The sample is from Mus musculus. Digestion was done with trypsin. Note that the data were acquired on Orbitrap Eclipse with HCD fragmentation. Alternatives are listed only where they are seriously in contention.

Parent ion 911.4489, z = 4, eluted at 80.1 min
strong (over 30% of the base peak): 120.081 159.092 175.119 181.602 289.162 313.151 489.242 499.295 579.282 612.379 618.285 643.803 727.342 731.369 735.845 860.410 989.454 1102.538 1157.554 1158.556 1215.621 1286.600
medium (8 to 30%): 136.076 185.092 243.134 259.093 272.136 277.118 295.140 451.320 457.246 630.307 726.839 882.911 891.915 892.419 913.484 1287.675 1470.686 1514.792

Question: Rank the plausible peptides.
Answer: [+304.2071]-GHLWDEDEPSPSQFEANLALLEEIEAENR (99%)

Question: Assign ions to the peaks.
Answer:
- Imm-F, 120.081
- Imm-W, 159.092
- y1, 175.119
- internal-PS, 185.092
- internal-LE, 243.134
- internal-EE, 259.093
- y2-NH3, 272.136
- internal-FE, 277.118
- y2, 289.162
- internal-PSQ-H2O, 295.140
- internal-PSQ, 313.151
- b5++, 457.246
- y4, 489.242
- b2, 499.295
- b7++, 579.282
- b3, 612.379
- y5, 618.285
- b8++, 643.803
- b10-H2O++, 726.839
- b10-H2O++ isotope, 727.342
- y6, 731.369
- b10++, 735.845
- y7, 860.410
- b13-H2O++, 882.911
- b13++, 891.915
- b13++ isotope, 892.419
- b5, 913.484
- y8, 989.454
- y9, 1102.538
- b7, 1157.554
- b7 isotope, 1158.556
- y10, 1215.621
- b8, 1286.600
- b10, 1470.686